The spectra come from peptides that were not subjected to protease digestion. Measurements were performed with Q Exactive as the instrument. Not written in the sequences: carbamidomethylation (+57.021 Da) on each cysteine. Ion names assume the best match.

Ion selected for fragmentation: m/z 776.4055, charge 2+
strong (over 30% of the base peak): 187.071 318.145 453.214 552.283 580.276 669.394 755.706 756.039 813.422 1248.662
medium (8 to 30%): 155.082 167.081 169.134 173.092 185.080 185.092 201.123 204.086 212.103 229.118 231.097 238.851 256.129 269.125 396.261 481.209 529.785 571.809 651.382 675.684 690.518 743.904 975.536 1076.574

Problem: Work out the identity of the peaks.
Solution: 155.082 = b2; 318.145 = b3; 481.209 = b4; 580.276 = b5; 975.536 = b9; 1076.574 = b10; 1248.662 = b12; 187.071 = y2-H2O; 529.785 = b10-H2O^2; 453.214 = a4; 552.283 = a5; 396.261 = int KPVA

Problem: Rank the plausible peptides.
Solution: GPYYVKPVATTAVEG, probability 0.99

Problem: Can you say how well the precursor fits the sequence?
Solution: Calc. m/z 776.4063, error -1.0 ppm.

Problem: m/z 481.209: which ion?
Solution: m/z 481.209 is assigned as b4, that is, the first 4 residues (GPYY), charge 1+.

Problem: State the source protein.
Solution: 26S proteasome non-ATPase regulatory subunit 5 (Psmd5, Q8BJY1, Mus musculus), residues 488 to 502.